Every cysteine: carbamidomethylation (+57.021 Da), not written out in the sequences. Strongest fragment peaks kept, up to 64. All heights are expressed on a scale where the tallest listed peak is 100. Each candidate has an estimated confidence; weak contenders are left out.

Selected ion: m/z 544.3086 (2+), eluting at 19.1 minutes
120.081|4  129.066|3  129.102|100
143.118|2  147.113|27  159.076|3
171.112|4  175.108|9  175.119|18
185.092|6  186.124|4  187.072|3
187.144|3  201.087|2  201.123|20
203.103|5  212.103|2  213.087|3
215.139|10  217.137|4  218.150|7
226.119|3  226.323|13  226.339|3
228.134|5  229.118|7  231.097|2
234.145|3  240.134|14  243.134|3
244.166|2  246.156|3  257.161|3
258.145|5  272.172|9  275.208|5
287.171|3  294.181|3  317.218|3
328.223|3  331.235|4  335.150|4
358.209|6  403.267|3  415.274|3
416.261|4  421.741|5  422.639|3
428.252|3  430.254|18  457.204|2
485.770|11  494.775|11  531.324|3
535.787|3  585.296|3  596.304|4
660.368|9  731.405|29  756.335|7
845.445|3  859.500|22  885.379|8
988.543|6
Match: VEKAEVKER
Est. probability: 0.99
Runners-up: none close
PTMs: none | Calculated mass: 1086.6033 Da | Matched intensity: 33% | Protein: Chromodomain-helicase-DNA-binding protein 4 (Chd4, E9PU01) | Residues: 1634-1642 | Observed mass: 1086.603 Da | Stretches of unproven order: V6-E8
What each peak is:
120.081|4(none)  129.066|3(none)  129.102|100(none)
143.118|2(none)  147.113|27(none)  159.076|3(none)
171.112|4(none)  175.108|9(none)  175.119|18(y1+)
185.092|6(none)  186.124|4(none)  187.072|3(none)
187.144|3(none)  201.087|2(none)  201.123|20(a2+)
203.103|5(none)  212.103|2(none)  213.087|3(none)
215.139|10(none)  217.137|4(none)  218.150|7(none)
226.119|3(none)  226.323|13(none)  226.339|3(none)
228.134|5(none)  229.118|7(b2+)  231.097|2(none)
234.145|3(none)  240.134|14(none)  243.134|3(none)
244.166|2(none)  246.156|3(none)  257.161|3(y4-H2O++)
258.145|5(none)  272.172|9(none)  275.208|5(none)
287.171|3(none)  294.181|3(none)  317.218|3(none)
328.223|3(none)  331.235|4(none)  335.150|4(none)
358.209|6(none)  403.267|3(none)  415.274|3(none)
416.261|4(none)  421.741|5(y7-NH3++)  422.639|3(none)
428.252|3(b4+)  430.254|18(y7++)  457.204|2(none)
485.770|11(y8-H2O++)  494.775|11(y8++)  531.324|3(y4+)
535.787|3(none)  585.296|3(none)  596.304|4(none)
660.368|9(y5+)  731.405|29(y6+)  756.335|7(none)
845.445|3(none)  859.500|22(y7+)  885.379|8(none)
988.543|6(y8+)

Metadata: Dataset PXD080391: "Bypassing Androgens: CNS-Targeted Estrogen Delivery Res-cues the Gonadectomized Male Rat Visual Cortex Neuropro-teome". This sample is of Rattus norvegicus origin. Sample details: strain: Brown Norway; material: visual cortex. Digested with trypsin. Instrument used: Orbitrap Exploris 480.